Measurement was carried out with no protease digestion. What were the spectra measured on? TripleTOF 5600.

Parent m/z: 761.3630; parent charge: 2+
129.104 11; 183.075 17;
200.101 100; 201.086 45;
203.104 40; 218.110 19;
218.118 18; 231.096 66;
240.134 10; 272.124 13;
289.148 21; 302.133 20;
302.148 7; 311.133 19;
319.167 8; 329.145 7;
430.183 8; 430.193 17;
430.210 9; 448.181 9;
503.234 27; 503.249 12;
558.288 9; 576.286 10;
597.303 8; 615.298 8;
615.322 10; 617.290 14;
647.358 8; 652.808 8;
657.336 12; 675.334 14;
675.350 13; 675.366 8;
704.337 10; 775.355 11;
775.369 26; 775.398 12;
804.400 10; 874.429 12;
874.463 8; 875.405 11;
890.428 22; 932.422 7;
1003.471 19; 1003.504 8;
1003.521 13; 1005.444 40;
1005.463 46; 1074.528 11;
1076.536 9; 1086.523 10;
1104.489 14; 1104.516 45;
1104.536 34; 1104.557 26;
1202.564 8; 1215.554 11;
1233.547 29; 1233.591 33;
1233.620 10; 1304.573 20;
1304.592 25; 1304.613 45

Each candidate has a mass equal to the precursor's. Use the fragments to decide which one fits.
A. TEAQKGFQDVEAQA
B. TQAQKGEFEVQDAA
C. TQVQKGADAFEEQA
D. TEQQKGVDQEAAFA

A
Matched b and y ions by option: 15 for A, 2 for B, 3 for C and 2 for D.

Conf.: 99%
Annotation: 200.10 = y(2)-H2O; 201.09 = y(2)-NH3; 203.10 = a(2); 218.11 = y(2); 231.10 = b(2); 272.12 = y(3)-NH3; 289.15 = y(3); 302.13 = b(3); 311.13 = int EAQ-H2O; 329.15 = int EAQ; 430.19 = b(4); 448.18 = int GFQD; 503.23 = b(9)++; 558.29 = b(5); 597.30 = b(6)-H2O; 615.30 = b(6); 617.29 = b(11)++; 652.81 = b(12)++; 890.43 = b(8); 1005.46 = b(9); 1074.53 = y(10)-H2O; 1076.54 = a(10); 1086.52 = b(10)-H2O; 1104.54 = b(10); 1202.56 = y(11)-H2O; 1215.55 = b(11)-H2O; 1233.59 = b(11); 1304.61 = b(12)